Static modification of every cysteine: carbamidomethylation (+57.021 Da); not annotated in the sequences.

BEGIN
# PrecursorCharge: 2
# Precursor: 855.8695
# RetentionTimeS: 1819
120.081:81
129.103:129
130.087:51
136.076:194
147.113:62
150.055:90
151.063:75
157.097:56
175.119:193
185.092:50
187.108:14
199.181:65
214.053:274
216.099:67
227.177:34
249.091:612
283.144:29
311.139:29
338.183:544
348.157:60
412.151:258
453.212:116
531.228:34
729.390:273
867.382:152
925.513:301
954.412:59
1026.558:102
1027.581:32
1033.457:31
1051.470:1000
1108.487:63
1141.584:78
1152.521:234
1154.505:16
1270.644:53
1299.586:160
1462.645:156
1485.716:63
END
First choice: TM(ox)YFTPSPTTDDYR
Match probability: 99%
Formula: C75H107N17O27S; Monoisotopic mass: 1709.7243 Da; Error: +0.1 ppm; Intensity explained: 67%; Cleavages seen: 9 of 13; Organism: Leishmania mexicana; Peptide ends: one end was not made by the enzyme
Ions assigned: [(175.119, "y1"), (338.183, "y2"), (453.212, "y3"), (867.382, "y7"), (954.412, "y8"), (1051.470, "y9"), (1152.521, "y10"), (1299.586, "y11"), (1462.645, "y12"), (249.091, "b2"), (412.151, "b3"), (1033.457, "y9-H2O"), (185.092, "b2-CH4SO"), (348.157, "b3-CH4SO"), (283.144, "int YF-CO"), (311.139, "int YF"), (120.081, "imm(F)"), (136.076, "imm(Y)")]

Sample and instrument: Source organism: Leishmania mexicana MHOM/GT/2001/U1103. Enzyme: trypsin. Spectrometer: Q Exactive.